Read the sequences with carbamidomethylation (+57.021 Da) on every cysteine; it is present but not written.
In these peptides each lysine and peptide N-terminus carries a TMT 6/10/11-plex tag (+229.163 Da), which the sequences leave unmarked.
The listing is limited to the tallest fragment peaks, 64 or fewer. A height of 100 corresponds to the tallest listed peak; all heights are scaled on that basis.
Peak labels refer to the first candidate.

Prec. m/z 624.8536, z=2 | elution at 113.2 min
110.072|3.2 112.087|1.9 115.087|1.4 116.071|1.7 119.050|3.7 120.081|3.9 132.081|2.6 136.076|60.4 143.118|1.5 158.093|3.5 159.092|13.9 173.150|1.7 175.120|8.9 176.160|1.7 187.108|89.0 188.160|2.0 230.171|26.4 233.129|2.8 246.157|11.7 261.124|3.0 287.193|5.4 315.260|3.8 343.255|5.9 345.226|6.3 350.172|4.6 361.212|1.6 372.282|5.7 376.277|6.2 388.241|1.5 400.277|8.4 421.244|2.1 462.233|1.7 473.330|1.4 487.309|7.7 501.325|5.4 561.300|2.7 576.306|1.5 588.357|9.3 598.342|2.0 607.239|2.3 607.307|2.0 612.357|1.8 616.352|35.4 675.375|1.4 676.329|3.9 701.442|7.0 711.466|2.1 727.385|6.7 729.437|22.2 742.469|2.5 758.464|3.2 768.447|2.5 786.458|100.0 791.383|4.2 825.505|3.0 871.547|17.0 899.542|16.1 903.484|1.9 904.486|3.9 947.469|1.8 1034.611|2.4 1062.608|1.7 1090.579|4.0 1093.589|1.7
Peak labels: 136.08 imm(Y); 187.11 y2; 230.17 intact tag; 233.13 int(YP-CO); 261.12 int(YP); 287.19 b1; 350.17 y3; 372.28 a2; 400.28 b2; 487.31 b3; 588.36 a4; 598.34 b4-H2O; 616.35 b4; 701.44 a5; 729.44 b5; 758.46 a6; 768.45 b6-H2O; 786.46 b6; 871.55 a7; 899.54 b7; 1034.61 a8; 1062.61 b8
Peptide call: GISELGIYPA
Reliability: 0.99
Also possible: -
Chemical formula: C55[13C]4H94N11[15N]O17
Monoisotopic mass: 1247.6964 Da
Precursor mass error: -3.0 ppm
Bond coverage: 8 of 9
Protein match: ATP synthase subunit beta, mitochondrial (ATP2, P00830)
Protein's organism: Saccharomyces cerevisiae
Specificity: one end was not made by the enzyme
Order taken from the database: P9-A10

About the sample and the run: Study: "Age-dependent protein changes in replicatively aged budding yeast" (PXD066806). Sample organism: Saccharomyces cerevisiae. Sample conditions: strain: BY4743 (diploid); material: isolated nuclei. Proteins were cut into peptides with trypsin. Spectra were acquired on Q Exactive.